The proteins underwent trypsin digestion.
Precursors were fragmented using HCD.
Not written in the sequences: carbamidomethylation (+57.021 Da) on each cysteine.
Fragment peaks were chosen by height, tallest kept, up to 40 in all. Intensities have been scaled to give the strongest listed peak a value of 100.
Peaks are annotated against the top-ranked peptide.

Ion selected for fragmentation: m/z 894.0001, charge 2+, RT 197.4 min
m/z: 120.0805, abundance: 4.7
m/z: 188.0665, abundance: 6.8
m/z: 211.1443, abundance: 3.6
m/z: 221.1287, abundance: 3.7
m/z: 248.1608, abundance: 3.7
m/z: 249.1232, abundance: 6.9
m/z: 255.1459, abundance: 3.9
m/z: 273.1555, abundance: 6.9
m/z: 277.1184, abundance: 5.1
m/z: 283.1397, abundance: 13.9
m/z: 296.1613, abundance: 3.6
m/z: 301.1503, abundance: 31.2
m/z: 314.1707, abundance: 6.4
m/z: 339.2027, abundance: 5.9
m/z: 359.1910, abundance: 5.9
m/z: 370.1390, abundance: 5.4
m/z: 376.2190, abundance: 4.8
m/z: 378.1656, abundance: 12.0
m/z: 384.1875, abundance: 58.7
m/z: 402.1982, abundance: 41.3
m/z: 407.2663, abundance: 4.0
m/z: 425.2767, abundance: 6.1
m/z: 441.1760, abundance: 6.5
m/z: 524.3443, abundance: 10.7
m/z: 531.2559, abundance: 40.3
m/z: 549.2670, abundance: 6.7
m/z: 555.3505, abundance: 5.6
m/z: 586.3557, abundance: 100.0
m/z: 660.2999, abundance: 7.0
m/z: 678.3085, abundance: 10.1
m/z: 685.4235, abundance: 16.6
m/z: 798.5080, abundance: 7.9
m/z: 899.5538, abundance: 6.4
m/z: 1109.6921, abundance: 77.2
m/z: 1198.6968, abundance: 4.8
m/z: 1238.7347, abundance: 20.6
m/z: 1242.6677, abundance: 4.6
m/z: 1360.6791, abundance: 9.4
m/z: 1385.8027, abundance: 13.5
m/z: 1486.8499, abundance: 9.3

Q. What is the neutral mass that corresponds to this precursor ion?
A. 1785.986 Da; that is (m/z − 1.00728) times 2.

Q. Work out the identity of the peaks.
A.
imm. F 120.0805
b(2) 188.0665
internal PL 211.1443
internal TF-28 221.1287
y(2) 248.1608
internal TF 249.1232
a(3) 273.1555
internal FE 277.1184
b(3)-18 283.1397
b(3) 301.1503
internal PIQ 339.2027
y(3)-17 359.1910
y(3) 376.2190
internal TFE 378.1656
b(4)-18 384.1875
b(4) 402.1982
internal PLTL 425.2767
internal PLTLV 524.3443
b(5)-18 531.2559
b(5) 549.2670
y(10)(2+) 555.3505
y(5) 586.3557
b(6)-18 660.2999
b(6) 678.3085
y(6) 685.4235
y(7) 798.5080
y(8) 899.5538
y(10) 1109.6921
y(11) 1238.7347
y(12) 1385.8027
y(13) 1486.8499

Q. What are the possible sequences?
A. [Carbamyl]-GSLTFEPLTLVPIQTK
How sure: secure, 99%

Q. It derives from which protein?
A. Xaa-Pro aminopeptidase 1 (XPNPEP1, Q9NQW7), residues 555 to 570.

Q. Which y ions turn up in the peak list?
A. y2, y3, y5, y6, y7, y8, y10, y11, y12 and y13.